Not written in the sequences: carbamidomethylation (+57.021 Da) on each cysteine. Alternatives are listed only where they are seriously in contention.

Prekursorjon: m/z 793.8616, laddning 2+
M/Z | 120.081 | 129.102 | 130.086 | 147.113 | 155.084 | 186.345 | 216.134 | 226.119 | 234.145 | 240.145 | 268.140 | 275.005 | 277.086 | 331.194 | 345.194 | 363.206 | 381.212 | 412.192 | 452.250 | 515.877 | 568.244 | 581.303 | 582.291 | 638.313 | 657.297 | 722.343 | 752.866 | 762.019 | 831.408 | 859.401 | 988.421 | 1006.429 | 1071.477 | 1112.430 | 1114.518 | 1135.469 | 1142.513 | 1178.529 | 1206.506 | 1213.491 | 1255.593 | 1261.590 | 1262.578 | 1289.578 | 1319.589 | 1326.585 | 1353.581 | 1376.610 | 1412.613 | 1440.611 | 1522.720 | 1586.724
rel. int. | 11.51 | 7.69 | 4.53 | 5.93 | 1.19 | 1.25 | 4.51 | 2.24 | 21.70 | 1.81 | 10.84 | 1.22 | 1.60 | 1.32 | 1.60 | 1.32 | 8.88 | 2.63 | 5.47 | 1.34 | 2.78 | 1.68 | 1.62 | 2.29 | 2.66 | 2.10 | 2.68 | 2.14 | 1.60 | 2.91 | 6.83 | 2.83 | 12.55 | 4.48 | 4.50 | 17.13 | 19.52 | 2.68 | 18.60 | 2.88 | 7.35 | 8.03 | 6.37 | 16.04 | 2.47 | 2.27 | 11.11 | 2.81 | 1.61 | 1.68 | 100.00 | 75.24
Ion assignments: {"147.113": "y1 +K", "234.145": "y2 +S", "381.212": "y3 +F", "452.250": "y4 +A", "581.303": "y5 +E", "1319.589": "y11", "268.140": "b2 +[Gln->pyro-Glu]-QR", "657.297": "b5 +PYE", "859.401": "b7 +TT", "1006.429": "b8 +M[Oxidation]", "1135.469": "b9 +E", "568.244": "b9 2+", "1206.506": "b10 +A", "1353.581": "b11 +F", "1440.611": "b12 +S", "129.102": "y1-H2O", "130.086": "y1-NH3", "216.134": "y2-H2O", "363.206": "y3-H2O", "1255.593": "y11-CH4SO", "988.421": "b8-H2O", "1071.477": "b9-CH4SO", "1142.513": "b10-CH4SO", "1289.578": "b11-CH4SO", "1376.610": "b12-CH4SO", "240.145": "a2", "1412.613": "a12", "1586.724": "prec", "120.081": "imm(F)"}
Call: [Gln->pyro-Glu]-QRPYETTM[Oxidation]EAFSK - confident, 99%
Chemical formula: C69H103N17O24S; Precursor mass error: +0.2 ppm; Cleavages seen: 8 of 12; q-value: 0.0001; Measured neutral mass: 1585.709 Da; Order not shown by the fragments: Q1-R2, P3-E5

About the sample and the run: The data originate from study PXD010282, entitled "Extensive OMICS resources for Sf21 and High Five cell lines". The study covers Spodoptera frugiperda and Trichoplusia ni. Experimental condition: strain: High Five; material: cells; extract: tryptic peptides, high pH reversed-phase prefractionated; method: MaxQuant Andromeda peak list, HCD FTMS. Proteins were cut into peptides with trypsin. Charge deconvolution was applied to those fragments whose charge was readable.